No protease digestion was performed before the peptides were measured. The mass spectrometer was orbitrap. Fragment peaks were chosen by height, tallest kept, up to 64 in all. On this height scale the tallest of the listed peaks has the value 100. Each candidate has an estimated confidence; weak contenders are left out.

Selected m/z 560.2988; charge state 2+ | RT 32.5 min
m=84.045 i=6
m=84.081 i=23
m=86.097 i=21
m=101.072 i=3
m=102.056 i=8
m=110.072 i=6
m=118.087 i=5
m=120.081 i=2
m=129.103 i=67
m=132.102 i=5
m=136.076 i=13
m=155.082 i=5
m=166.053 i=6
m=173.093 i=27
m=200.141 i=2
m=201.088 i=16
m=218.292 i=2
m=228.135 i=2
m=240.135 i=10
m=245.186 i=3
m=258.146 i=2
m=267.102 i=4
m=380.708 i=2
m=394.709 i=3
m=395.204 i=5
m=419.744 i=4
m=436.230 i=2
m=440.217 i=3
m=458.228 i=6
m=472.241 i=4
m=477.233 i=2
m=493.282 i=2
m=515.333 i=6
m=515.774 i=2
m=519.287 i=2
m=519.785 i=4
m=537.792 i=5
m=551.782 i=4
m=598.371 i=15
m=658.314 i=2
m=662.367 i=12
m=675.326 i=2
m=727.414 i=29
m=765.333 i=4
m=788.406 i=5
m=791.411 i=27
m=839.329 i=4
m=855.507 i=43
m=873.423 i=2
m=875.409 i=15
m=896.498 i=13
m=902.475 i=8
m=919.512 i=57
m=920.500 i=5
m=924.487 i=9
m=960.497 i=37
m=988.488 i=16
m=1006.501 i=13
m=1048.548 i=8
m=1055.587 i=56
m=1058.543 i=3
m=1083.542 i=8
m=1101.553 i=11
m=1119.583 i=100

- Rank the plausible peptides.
  AEKEM[+15.9949]RNLI
Est. probability: 99%
Runners-up: none found

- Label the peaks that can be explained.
  84.045 (E-18 immonium), 84.081 (K-17 immonium), 86.097 (L/I immonium), 102.056 (E immonium), 132.102 (y1), 173.093 (a2), 201.088 (b2), 245.186 (y2), 440.217 (b4-18), 458.228 (b4), 515.333 (y4), 515.774 (y8-18(2+)), 551.782 (parent-17(2+)), 598.371 (y5-64), 662.367 (y5), 727.414 (y6-64), 791.411 (y6), 855.507 (y7-64), 875.409 (b7), 902.475 (y7-17), 919.512 (y7), 924.487 (b8-64), 960.497 (a8), 988.488 (b8), 1048.548 (y8), 1119.583 (parent)